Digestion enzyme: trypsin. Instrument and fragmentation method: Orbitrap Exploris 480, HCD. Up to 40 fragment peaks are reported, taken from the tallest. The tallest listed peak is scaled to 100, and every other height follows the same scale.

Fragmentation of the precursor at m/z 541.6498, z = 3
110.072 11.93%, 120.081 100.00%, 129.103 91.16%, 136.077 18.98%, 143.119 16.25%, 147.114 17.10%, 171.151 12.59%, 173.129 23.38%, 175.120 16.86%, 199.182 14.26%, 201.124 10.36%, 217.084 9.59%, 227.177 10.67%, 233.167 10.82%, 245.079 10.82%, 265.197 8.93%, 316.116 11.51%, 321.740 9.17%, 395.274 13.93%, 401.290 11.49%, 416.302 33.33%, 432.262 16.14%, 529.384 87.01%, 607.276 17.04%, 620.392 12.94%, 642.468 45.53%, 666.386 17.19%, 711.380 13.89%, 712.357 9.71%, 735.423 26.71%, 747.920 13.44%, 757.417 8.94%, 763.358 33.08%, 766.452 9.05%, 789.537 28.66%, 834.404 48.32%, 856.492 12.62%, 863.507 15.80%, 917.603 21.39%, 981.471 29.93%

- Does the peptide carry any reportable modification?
  No modifications to list.

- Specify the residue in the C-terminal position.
  K (lysine).

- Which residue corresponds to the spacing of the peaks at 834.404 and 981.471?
  The gap equals 147.067 and corresponds to phenylalanine (F), which has a residue mass of 147.068.

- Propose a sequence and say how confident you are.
  KYGEEVGAFIILRK (confidence 0.99)

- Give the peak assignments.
  120.081 -> F immonium | 129.103 -> y_1-H2O | 136.077 -> Y immonium | 147.114 -> y_1 | 199.182 -> internal-II-CO | 227.177 -> internal-II | 265.197 -> y_4²⁺ | 316.116 -> internal-GEE | 321.740 -> y_5²⁺ | 395.274 -> y_6²⁺ | 416.302 -> y_3 | 529.384 -> y_4 | 607.276 -> b_5 | 642.468 -> y_5 | 666.386 -> y_12²⁺ | 747.920 -> y_13²⁺ | 763.358 -> b_7 | 789.537 -> y_6 | 834.404 -> b_8 | 917.603 -> y_8 | 981.471 -> b_9

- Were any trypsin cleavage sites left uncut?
  The missed-cleavage count is 2, with no cut after K1 and R13.